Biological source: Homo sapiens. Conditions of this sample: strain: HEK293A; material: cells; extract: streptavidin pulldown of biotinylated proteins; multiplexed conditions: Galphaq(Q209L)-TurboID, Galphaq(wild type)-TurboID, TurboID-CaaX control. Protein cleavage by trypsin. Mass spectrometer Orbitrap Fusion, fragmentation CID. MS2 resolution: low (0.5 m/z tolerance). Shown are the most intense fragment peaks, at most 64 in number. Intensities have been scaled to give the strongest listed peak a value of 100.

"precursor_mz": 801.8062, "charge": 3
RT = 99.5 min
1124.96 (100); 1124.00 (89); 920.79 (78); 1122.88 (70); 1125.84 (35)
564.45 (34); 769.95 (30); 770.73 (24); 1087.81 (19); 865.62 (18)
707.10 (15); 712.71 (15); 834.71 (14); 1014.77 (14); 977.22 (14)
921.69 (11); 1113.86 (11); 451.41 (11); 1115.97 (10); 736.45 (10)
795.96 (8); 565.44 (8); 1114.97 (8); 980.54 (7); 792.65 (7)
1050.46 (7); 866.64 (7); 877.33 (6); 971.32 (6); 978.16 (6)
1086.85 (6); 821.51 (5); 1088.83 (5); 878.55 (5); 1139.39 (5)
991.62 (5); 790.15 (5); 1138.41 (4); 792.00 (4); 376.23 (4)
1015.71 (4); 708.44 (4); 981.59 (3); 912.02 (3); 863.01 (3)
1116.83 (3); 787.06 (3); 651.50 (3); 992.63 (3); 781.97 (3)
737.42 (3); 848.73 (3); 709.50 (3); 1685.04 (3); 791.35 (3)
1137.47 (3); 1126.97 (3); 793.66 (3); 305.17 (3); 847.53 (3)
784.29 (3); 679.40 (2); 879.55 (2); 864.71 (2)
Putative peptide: (+304.21)-ASTSGLGIK(+304.21)DEGDIK(+304.21)
Confidence: 99%
Other possibilities: n/a
Molecular formula: C86[13C]21H182N20[15N]6O34; Monoisotopic mass: 2402.3838 Da; Bond coverage: 13 of 14; Residues whose order the peaks leave open: T3-S4
What each peak is:
| m/z | ion |
|---|---|
| 376.23 | b1 |
| 451.41 | y1 |
| 564.45 | y2 |
| 565.44 | y2 isotope |
| 651.50 | b4 |
| 679.40 | y3 |
| 707.10 | y7++ |
| 708.44 | b5 |
| 712.71 | b9++ |
| 736.45 | y4 |
| 737.42 | y4 isotope |
| 769.95 | b10++ |
| 792.00 | y9++ |
| 795.96 | parent-H2O+++ |
| 821.51 | b6 |
| 834.71 | b11++ |
| 847.53 | y5-H2O |
| 848.73 | y10++ |
| 863.01 | b12++ |
| 865.62 | y5 |
| 866.64 | y5 isotope |
| 877.33 | y11++ |
| 878.55 | b7 |
| 879.55 | b7 isotope |
| 920.79 | y12++ or b13++ |
| 971.32 | y13++ |
| 977.22 | b14++ |
| 980.54 | y6 |
| 981.59 | y6 isotope |
| 991.62 | b8 |
| 992.63 | b8 isotope |
| 1014.77 | y14++ |